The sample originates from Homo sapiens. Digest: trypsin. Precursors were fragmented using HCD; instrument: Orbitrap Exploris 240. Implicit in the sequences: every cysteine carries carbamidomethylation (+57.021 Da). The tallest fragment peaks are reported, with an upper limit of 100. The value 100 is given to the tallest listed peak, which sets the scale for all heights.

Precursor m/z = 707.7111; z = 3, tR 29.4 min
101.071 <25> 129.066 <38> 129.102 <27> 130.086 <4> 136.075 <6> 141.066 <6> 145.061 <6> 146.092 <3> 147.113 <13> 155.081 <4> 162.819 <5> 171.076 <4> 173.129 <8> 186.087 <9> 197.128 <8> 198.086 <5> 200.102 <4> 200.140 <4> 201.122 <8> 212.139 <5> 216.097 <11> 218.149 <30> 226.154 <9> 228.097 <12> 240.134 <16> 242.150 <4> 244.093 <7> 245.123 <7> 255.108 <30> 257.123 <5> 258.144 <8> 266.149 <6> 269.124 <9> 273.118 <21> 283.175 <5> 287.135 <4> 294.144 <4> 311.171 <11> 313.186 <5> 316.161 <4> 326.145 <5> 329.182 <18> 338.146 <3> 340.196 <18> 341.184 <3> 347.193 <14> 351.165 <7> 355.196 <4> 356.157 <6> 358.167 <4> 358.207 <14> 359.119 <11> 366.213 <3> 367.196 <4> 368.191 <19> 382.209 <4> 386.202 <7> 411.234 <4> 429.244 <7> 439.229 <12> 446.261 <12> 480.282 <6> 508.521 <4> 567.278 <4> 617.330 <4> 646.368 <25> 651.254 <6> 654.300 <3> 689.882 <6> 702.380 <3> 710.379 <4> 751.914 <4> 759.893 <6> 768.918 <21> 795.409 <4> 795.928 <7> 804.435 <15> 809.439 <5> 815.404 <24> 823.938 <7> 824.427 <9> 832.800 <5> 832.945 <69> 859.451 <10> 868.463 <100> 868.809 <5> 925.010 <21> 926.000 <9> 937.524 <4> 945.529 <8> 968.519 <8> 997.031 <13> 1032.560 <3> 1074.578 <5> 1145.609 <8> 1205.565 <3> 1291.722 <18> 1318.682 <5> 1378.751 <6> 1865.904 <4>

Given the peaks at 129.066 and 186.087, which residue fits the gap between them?
Gap: 57.021 | Match: glycine (G) | Residue mass: 57.021

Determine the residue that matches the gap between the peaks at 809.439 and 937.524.
The step is 128.085; lysine (K) has residue mass 128.095 and matches it.

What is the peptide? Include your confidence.
1. GAGSIAGASASPKEKYSLVEAK, 0.99

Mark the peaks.
147.113 y1 +K; 218.149 y2 +A; 347.193 y3 +E; 446.261 y4 +V; 809.439 y7 +YSL; 937.524 y8 +K; 1291.722 y11 +PKE; 1378.751 y12 +S; 689.882 y12^2+; 768.918 y14^2+ +SA; 804.435 y15^2+ +A; 832.945 y16^2+ +G; 868.463 y17^2+ +A; 925.010 y18^2+ +I; 968.519 y19^2+ +S; 997.031 y20^2+ +G; 1032.560 y21^2+ +A; 129.066 b2 +GA; 186.087 b3 +G; 273.118 b4 +S; 386.202 b5 +I; 129.102 y1-H2O; 130.086 y1-NH3; 200.140 y2-H2O; 201.122 y2-NH3; 329.182 y3-H2O; 795.928 y15-NH3^2+; 823.938 y16-H2O^2+; 824.427 y16-NH3^2+; 859.451 y17-H2O^2+; 255.108 b4-H2O; 368.191 b5-H2O; 439.229 b6-H2O; 101.071 a2; 245.123 a4; 358.207 a5; 145.061 int(GS); 198.086 int(AGS-H2O); 200.102 int(AGA); 216.097 int(AGS); 226.154 int(PK); 240.134 int(KE-H2O); 242.150 int(IAG); 258.144 int(KE); 287.135 int(AGAS); 313.186 int(SPK); 355.196 int(PKE); 136.075 immonium Y